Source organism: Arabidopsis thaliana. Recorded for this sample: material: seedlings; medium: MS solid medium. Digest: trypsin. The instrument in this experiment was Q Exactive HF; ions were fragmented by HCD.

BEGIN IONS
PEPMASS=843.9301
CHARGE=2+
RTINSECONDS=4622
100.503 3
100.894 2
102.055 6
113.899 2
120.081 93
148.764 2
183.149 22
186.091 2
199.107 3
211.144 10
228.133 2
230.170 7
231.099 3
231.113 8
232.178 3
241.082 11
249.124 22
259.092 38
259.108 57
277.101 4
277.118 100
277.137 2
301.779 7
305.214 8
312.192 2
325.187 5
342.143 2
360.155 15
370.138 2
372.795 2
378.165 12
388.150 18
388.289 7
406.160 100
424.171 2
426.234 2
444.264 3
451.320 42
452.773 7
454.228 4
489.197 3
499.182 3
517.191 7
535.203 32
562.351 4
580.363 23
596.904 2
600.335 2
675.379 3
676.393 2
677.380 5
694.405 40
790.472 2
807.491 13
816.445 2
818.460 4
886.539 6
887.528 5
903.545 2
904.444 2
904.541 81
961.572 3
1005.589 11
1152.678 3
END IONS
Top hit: (ac)-SFEEFTPLNEK(tmtpro)
Chance of being right: 99%
Matched intensity: 88%
Bond coverage: 9 of 10
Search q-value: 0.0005
Protein: Methylthioribose kinase (MTK, Q9C6D2)
Location: 2-12
Protein's organism: Arabidopsis thaliana
Neutral mass: 1685.846 Da
Residues the ladder does not order: S1-F2
Annotation:
102.055	a1
120.081	imm F
183.149	int. PL-28
199.107	int. TP
211.144	int. PL
228.133	int. LN
231.099	int. EE-28
241.082	int. EE-18
249.124	a2
259.092	int. EE
259.108	b2-18
277.118	b2
305.214	intact tag
312.192	int. TPL
325.187	int. PLN
378.165	a3
388.150	b3-18
406.160	b3
426.234	int. TPLN
444.264	y5-17^2
451.320	y1
452.773	y5^2
454.228	int. PLNE
517.191	b4-18
535.203	b4
562.351	y2-18
580.363	y2
676.393	y3-18
677.380	y3-17
694.405	y3
807.491	y4
886.539	y5-18
904.541	y5
1005.589	y6